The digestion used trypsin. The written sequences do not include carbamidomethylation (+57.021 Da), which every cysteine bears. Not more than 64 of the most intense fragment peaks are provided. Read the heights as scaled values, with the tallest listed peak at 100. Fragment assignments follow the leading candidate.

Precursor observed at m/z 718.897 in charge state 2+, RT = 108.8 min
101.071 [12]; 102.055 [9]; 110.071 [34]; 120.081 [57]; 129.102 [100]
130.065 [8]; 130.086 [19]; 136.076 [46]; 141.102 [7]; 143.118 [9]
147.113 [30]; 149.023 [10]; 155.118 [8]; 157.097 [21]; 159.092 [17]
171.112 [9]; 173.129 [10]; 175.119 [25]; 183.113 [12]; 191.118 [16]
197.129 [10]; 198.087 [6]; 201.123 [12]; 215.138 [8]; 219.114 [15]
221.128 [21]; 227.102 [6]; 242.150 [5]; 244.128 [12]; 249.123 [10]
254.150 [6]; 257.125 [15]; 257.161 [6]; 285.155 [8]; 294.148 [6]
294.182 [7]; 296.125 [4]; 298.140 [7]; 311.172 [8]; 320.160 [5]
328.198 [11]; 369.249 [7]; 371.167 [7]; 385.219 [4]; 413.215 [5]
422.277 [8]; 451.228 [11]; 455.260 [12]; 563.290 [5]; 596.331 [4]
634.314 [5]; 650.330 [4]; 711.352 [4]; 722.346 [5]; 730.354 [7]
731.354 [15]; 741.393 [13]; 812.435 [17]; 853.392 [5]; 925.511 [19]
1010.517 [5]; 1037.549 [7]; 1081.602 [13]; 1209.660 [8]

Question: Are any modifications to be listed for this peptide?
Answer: No, nothing to report.

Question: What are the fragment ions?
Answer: y1 147.113 | y2 294.182 | y3 422.277 | y6 741.393 | y7 812.435 | y8 925.511 | y10 1081.602 | y12 1209.660 | b2 157.097 | b4 285.155 | b6 413.215 | y1-17 130.086 | y12-18(2+) 596.331 | a2 129.102 | a4 257.161 | a6 385.219 | internal LAG 242.150 | internal AGAG 257.125 | imm F 120.081

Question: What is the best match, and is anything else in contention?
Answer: GVAGAGVLAGFDKFK
Certainty: 99%

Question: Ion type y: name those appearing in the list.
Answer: y1, y2, y3, y6, y7, y8, y10 and y12.

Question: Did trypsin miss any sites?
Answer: Total missed: 1 (after K13).